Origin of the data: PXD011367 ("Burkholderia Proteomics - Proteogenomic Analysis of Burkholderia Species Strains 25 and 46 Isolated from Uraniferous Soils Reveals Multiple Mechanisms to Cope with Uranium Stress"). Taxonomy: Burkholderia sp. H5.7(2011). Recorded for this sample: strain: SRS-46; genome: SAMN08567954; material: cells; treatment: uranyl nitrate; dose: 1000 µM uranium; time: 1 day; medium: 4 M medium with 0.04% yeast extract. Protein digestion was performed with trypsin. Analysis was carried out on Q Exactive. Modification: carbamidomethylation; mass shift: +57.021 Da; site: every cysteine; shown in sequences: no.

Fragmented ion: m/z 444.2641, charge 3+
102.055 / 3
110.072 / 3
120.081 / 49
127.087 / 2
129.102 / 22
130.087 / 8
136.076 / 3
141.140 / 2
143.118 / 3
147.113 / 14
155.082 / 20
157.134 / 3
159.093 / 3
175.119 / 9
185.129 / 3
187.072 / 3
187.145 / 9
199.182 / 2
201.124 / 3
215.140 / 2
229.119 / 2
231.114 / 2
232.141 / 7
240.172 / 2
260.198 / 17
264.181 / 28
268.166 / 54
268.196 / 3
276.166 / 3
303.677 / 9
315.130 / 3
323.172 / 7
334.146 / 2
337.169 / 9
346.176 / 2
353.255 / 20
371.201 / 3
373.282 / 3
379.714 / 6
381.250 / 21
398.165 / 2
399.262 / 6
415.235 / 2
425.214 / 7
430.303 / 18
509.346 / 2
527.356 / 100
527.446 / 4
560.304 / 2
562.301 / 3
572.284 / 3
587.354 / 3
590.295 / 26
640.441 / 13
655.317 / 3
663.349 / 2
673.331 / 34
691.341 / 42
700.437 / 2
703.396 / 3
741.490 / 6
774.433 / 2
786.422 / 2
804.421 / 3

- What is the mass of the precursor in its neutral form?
  M = (m/z − 1.00728) × 3 = 1329.770 Da.

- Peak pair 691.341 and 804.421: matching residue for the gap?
  Observed 113.080, residue mass 113.084, matched to leucine or isoleucine (L/I).

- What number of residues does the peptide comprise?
  13 residues.

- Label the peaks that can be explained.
  y5: 527.356
internal-LPG: 268.166
Imm-F: 120.081
b7: 691.341
b7-H2O: 673.331
y5^2+: 264.181
b6: 590.295
y1-H2O: 129.102
internal-LPGL: 381.250
internal-PG: 155.082
y4: 430.303
y2: 260.198
y1: 147.113
y6: 640.441
y3^2+: 187.145
b7-H2O^2+: 337.169
y1-NH3: 130.087
b5-H2O: 425.214
y7: 741.490
b8: 804.421
internal-GAGE: 315.130
a6: 562.301
y3: 373.282
internal-GE: 187.072
b6-H2O: 572.284
Imm-E: 102.055
internal-TL: 215.140
b7^2+: 346.176
b8-H2O: 786.422
a7: 663.349
internal-PG-CO: 127.087

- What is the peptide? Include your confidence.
  KGAGEFTLPGLLK
Confidence in the match: very strong, 99%

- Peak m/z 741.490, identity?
  The ion y7 accounts for m/z 741.490: the last 7 residues (TLPGLLK), charge 1+.

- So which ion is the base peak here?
  Identity of m/z 527.356: y5 - the last 5 residues (PGLLK), charge 1+.

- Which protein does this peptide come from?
  DNA-binding protein (WT26_24830, A0A1B4PZ09, Burkholderia cepacia), residues 91 to 103; number of other genes with the same peptide: 6.

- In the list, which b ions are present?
  b6, b7 and b8.